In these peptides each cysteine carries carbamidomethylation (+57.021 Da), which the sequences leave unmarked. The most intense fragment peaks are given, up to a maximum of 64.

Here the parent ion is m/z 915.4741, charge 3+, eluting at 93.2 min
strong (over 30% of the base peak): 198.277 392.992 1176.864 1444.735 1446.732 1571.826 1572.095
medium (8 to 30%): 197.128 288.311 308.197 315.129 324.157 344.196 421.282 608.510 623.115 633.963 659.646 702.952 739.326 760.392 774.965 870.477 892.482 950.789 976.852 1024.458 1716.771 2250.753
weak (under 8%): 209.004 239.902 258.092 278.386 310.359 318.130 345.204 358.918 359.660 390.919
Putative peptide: TTDPVFVAENILPPLLDAVADDYQK (0.60)
Annotation:
  1444.735 y13
  1024.458 y9
  344.196 internal-PVF
  760.392 b7
  308.197 internal-LPP
  739.326 y6
  315.129 internal-AEN
  421.282 internal-ILPP
  318.130 b3

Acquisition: Derived from Schistosoma mansoni. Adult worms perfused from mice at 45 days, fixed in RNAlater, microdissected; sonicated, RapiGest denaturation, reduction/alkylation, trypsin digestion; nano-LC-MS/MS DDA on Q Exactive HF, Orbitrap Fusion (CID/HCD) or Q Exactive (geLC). Sample conditions: material: esophageal fragment; time: adult, 45 days after mouse infection. The protease here was trypsin.